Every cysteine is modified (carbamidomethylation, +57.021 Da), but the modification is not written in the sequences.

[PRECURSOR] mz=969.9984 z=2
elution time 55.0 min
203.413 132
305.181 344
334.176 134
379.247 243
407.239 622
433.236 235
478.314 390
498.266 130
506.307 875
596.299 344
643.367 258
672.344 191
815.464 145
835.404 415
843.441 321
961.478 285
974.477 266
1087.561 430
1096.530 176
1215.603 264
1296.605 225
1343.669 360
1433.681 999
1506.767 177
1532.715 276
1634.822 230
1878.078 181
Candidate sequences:
  GVLHVHEAMIQQYQTGK [99%]
PTMs: none
Formula: C85H135N25O25S
Matched intensity: 84%
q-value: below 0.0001
Protein: acetate--CoA ligase (BATR1942_12650, A0ABM5M020)
Precursor neutral mass: 1937.982 Da
Residues the ladder does not order: G1-L3, E7-A8, T15-K17
Peak identities: 305.181 = y3, 407.239 = b4, 433.236 = y4, 506.307 = b5, 596.299 = y5, 643.367 = b6, 672.344 = b12(2+), 835.404 = y14(2+), 843.441 = b8, 961.478 = precursor-NH3(2+), 974.477 = b9, 1087.561 = b10, 1096.530 = y9, 1215.603 = b11, 1296.605 = y11, 1343.669 = b12, 1433.681 = y12, 1506.767 = b13, 1532.715 = y13, 1634.822 = b14

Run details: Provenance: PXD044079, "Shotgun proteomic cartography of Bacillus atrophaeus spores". Biological source: Bacillus atrophaeus ATCC 9372. Sample conditions: strain: ATCC 9372; material: spores; extract: SDS-PAGE single band, trypsin digest. The protease used was trypsin. Instrument: Q Exactive HF.